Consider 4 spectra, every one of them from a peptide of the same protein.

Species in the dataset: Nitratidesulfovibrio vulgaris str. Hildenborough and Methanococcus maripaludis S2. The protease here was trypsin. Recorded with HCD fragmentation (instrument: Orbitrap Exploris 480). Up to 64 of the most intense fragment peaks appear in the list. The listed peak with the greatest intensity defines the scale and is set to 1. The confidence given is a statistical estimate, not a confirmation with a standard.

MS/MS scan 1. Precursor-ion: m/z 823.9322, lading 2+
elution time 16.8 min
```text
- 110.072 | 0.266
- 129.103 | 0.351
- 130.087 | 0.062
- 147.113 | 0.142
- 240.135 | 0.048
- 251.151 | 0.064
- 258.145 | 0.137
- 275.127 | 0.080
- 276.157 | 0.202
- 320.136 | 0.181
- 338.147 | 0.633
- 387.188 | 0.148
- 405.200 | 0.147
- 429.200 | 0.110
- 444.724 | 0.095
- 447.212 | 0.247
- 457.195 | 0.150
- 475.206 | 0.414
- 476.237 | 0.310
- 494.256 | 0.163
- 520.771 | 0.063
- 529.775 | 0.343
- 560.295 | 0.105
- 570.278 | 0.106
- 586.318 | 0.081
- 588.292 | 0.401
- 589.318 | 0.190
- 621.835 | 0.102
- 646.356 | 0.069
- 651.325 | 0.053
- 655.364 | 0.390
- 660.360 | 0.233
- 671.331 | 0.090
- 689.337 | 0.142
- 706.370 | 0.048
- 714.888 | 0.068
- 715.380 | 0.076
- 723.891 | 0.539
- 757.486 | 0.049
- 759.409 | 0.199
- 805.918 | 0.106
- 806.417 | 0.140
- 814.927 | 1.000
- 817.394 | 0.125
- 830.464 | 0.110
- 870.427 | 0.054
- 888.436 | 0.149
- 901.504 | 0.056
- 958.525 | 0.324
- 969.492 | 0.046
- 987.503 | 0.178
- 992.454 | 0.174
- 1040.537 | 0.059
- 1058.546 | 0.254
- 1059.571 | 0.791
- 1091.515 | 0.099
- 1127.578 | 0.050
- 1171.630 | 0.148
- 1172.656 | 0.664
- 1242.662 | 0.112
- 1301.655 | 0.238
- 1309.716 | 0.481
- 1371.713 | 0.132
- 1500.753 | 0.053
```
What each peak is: 147.113 y(1), 276.157 y(2), 405.200 y(3), 476.237 y(4), 589.318 y(5), 660.360 y(6), 830.464 y(8), 901.504 y(9), 958.525 y(10), 1059.571 y(11), 1172.656 y(12), 1309.716 y(13), 655.364 y(13)^2, 723.891 y(14)^2, 759.409 y(15)^2, 338.147 b(3), 475.206 b(4), 588.292 b(5), 689.337 b(6), 817.394 b(8), 888.436 b(9), 444.724 b(9)^2, 987.503 b(10), 494.256 b(10)^2, 1058.546 b(11), 529.775 b(11)^2, 1171.630 b(12), 586.318 b(12)^2, 1242.662 b(13), 621.835 b(13)^2, 1371.713 b(14), 1500.753 b(15), 129.103 y(1)-18, 130.087 y(1)-17, 258.145 y(2)-18, 387.188 y(3)-18, 646.356 y(13)-18^2, 714.888 y(14)-18^2, 715.380 y(14)-17^2, 320.136 b(3)-18, 457.195 b(4)-18, 570.278 b(5)-18, 671.331 b(6)-18, 870.427 b(9)-18, 969.492 b(10)-18, 1040.537 b(11)-18, 520.771 b(11)-18^2, 447.212 a(4), 560.295 a(5), 814.927 parent-18^2, 251.151 internal-HL, 275.127 internal-HH, 110.072 imm H
Putative peptide: EAHHLTGAAVALAEEK [0.99]

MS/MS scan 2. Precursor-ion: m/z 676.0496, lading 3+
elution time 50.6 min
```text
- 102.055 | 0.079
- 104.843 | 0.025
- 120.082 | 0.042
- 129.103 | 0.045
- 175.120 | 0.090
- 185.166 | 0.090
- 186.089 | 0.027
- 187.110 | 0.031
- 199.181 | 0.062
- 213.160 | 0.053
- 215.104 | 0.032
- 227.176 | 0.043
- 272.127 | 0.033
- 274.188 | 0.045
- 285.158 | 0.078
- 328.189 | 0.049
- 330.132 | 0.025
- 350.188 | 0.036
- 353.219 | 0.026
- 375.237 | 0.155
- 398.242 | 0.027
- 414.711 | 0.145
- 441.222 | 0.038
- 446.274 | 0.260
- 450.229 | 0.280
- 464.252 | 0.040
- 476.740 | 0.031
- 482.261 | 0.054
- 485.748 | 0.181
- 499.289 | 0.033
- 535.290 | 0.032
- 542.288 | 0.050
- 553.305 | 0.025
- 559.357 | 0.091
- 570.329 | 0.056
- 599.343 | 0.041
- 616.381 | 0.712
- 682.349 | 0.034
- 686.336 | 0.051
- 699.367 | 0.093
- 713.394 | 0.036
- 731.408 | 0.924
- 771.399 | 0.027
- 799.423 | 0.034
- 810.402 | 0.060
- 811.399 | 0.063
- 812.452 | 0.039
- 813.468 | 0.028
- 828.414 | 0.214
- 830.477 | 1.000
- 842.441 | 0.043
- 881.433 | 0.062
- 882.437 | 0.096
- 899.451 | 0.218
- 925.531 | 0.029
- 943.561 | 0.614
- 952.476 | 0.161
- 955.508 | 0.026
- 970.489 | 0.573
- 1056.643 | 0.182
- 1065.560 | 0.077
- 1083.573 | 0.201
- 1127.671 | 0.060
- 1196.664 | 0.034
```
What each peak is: 175.120 y(1), 274.188 y(2), 375.237 y(3), 446.274 y(4), 559.357 y(5), 616.381 y(6), 731.408 y(7), 830.477 y(8), 943.561 y(9), 1056.643 y(10), 186.089 b(2), 285.158 b(3), 398.242 b(4), 499.289 b(5), 570.329 b(6), 699.367 b(7), 828.414 b(8), 899.451 b(9), 970.489 b(10), 1083.573 b(11), 1196.664 b(12), 713.394 y(7)-18, 482.261 b(5)-17, 553.305 b(6)-17, 682.349 b(7)-17, 810.402 b(8)-18, 881.433 b(9)-18, 952.476 b(10)-18, 1065.560 b(11)-18, 185.166 internal-VL-28, 187.110 internal-VD-28, 199.181 internal-II-28, 213.160 internal-VL, 215.104 internal-VD, 227.176 internal-II, 272.127 internal-EAA, 328.189 internal-IVD, 330.132 internal-AEE, 102.055 imm E, 811.399 b(8)-18 isotope
Putative peptide: QGVLTAEEAAIIVDGLATVR [0.99]

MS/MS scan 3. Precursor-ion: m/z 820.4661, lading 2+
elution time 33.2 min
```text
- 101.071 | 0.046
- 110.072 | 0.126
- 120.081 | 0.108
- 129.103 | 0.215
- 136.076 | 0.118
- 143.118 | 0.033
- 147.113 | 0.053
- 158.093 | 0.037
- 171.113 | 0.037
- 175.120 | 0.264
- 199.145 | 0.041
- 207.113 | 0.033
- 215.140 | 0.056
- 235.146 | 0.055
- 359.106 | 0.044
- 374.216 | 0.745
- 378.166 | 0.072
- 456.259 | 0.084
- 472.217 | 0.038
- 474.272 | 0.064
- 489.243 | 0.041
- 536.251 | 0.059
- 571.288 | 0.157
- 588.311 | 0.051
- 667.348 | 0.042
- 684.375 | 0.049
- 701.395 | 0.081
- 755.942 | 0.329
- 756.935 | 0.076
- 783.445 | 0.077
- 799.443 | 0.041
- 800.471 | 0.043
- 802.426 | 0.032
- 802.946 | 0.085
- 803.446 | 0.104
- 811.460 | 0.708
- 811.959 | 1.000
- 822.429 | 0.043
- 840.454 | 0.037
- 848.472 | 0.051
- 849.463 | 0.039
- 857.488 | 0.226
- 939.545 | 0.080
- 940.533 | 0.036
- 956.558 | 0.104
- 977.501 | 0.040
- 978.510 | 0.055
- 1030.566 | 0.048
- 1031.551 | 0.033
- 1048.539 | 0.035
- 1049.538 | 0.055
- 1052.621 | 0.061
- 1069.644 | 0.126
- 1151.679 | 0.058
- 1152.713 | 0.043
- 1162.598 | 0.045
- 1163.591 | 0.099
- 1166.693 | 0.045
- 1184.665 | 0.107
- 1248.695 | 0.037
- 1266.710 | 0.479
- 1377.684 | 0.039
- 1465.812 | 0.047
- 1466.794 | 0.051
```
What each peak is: 175.120 y(1), 374.216 y(3), 489.243 y(4), 588.311 y(5), 701.395 y(6), 800.471 y(7), 857.488 y(8), 956.558 y(9), 1069.644 y(10), 1184.665 y(11), 755.942 y(14)^2, 456.259 b(4), 571.288 b(5), 684.375 b(6), 783.445 b(7), 840.454 b(8), 1052.621 b(10), 1151.679 b(11), 1266.710 b(12), 1465.812 b(14), 158.093 y(1)-17, 472.217 y(4)-17, 667.348 b(6)-17, 1248.695 b(12)-18, 215.140 a(2), 811.460 parent-18^2, 811.959 parent-17^2, 143.118 internal-LG-28, 171.113 internal-LG, 101.071 imm Q
Putative peptide: ELGRDLVGVIVDQAR [0.99]

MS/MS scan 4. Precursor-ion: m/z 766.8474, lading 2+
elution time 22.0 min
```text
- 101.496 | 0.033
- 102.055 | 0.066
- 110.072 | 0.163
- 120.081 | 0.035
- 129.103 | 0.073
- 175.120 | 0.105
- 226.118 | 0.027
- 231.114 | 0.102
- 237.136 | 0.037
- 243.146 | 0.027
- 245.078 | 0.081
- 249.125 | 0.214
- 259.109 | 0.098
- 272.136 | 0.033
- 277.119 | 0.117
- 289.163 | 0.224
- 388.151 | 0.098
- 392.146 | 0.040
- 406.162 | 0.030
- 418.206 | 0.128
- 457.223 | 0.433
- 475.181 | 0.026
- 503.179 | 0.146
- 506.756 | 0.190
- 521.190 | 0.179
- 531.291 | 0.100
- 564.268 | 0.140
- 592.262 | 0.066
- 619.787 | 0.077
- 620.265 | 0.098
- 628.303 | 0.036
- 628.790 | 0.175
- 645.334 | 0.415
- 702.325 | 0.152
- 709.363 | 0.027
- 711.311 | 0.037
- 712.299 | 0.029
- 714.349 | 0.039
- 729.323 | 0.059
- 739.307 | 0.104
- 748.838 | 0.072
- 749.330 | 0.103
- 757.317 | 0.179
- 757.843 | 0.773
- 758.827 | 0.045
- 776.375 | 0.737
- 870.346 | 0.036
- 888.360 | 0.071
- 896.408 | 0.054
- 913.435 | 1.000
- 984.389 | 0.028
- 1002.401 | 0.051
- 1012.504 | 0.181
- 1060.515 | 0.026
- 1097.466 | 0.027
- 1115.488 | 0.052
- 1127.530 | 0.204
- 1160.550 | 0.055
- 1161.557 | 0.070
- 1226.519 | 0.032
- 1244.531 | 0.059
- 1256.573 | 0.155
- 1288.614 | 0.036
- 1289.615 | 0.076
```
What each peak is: 175.120 y(1), 289.163 y(2), 418.206 y(3), 531.291 y(4), 645.334 y(5), 776.375 y(6), 913.435 y(7), 457.223 y(7)^2, 1012.504 y(8), 506.756 y(8)^2, 1127.530 y(9), 564.268 y(9)^2, 1256.573 y(10), 628.790 y(10)^2, 702.325 y(11)^2, 277.119 b(2), 406.162 b(3), 521.190 b(4), 620.265 b(5), 757.317 b(6), 888.360 b(7), 1002.401 b(8), 1115.488 b(9), 1244.531 b(10), 272.136 y(2)-17, 628.303 y(5)-17, 896.408 y(7)-17, 619.787 y(10)-18^2, 259.109 b(2)-18, 388.151 b(3)-18, 503.179 b(4)-18, 739.307 b(6)-18, 870.346 b(7)-18, 984.389 b(8)-18, 1226.519 b(10)-18, 102.055 a(1), 249.125 a(2), 592.262 a(5), 729.323 a(6), 757.843 parent-18^2, 237.136 internal-VH, 245.078 internal-ED, 392.146 internal-FED, 110.072 imm H, 120.081 imm F
Putative peptide: EFEDVHMNIENR [0.99]

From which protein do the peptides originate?
Argininosuccinate lyase (argH, Q72D36, Nitratidesulfovibrio vulgaris).

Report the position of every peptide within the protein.
QGVLTAEEAAIIVDGLATVR (50-69), EFEDVHMNIENR (82-93), ELGRDLVGVIVDQAR (132-146), EAHHLTGAAVALAEEK (385-400).

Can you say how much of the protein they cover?
The coverage comes to 63 of 460 residues, or 14%.